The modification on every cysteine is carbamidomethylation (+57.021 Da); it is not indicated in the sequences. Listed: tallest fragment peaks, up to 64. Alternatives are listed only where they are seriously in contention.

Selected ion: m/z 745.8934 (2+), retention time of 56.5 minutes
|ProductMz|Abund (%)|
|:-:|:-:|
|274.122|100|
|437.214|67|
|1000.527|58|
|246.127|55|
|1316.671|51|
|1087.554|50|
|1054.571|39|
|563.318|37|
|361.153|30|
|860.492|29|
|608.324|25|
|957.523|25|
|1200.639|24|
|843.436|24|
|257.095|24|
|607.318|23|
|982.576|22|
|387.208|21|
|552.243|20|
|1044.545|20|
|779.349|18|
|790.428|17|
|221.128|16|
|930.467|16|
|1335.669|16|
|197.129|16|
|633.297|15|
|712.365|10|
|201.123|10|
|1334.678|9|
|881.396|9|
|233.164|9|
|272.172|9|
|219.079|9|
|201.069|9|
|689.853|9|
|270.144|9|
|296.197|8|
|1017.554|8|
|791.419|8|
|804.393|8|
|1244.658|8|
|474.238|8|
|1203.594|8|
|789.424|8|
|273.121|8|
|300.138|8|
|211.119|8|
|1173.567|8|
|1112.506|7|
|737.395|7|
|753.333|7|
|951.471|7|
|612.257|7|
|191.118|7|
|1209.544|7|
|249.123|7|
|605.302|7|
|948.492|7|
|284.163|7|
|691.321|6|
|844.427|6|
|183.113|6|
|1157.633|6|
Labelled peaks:
y3	437.214
y4	552.243
y8	1017.554
b2	274.122
b3	387.208
b4	474.238
b9	1054.571
b11	1316.671
y2-NH3	273.121
y5-NH3	691.321
y6-NH3	804.393
y8-NH3	1000.527
y9-NH3	1087.554
y10-NH3	1200.639
a2	246.127
internal-LS-H2O	183.113
internal-PV	197.129
internal-LS	201.123
internal-SPV	284.163
internal-CLS	361.153
Sequence: ICLSPVLRDFDR, 0.99
PTMs: only the fixed ones; Chemical formula: C65H107N19O19S; Precursor error: +0.7 ppm; Explained intensity: 52%; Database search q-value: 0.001; Species: Leishmania mexicana

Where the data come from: Species of origin: Leishmania mexicana MHOM/GT/2001/U1103. Conditions of this sample: strain: MHOM/GT/2001/U1103 Cas9 T7; material: flagellar skeletons (axonemes) of promastigotes; genotype: parental (Cas9 T7); extract: detergent- and salt-insoluble flagellar skeleton fraction. The protease used was trypsin. Peptides were fragmented with HCD and the spectra were recorded on Q Exactive.